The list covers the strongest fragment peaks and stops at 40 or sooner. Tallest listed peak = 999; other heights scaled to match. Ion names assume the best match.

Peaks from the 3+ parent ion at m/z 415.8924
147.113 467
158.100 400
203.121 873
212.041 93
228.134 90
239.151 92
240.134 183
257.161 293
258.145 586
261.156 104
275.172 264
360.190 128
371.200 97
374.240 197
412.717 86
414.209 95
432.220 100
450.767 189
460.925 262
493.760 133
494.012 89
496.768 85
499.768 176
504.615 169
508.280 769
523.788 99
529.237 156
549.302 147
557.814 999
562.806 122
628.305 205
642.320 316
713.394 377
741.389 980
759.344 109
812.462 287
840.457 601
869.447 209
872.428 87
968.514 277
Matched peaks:
- 147.113: y1
- 203.121: a2
- 228.134: internal VQ
- 257.161: y2-H2O
- 258.145: y2-NH3
- 275.172: y2
- 374.240: y3
- 414.209: internal REQ
- 450.767: y7++
- 499.768: y8-NH3++
- 508.280: y8++
- 529.237: internal DREQ
- 549.302: y9-NH3++
- 557.814: y9++
- 759.344: b6
- 872.428: b7
Rank 1: MVDREQLVQK
Conf.: confident
Modified residues: none | Formula: C52H92N16O17S | Calculated mass: 1244.6547 Da | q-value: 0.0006 | Precursor neutral mass: 1244.655 Da

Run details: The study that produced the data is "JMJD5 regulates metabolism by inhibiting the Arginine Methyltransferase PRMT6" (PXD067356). Species listed for the study: Homo sapiens and Mus musculus. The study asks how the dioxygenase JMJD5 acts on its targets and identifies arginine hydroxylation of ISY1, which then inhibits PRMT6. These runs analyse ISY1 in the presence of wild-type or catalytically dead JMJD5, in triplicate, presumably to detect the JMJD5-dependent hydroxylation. Sample details: genotype: JMJD5 wild type. Enzyme: trypsin. Instrument: Orbitrap Fusion Lumos; fragmentation: HCD.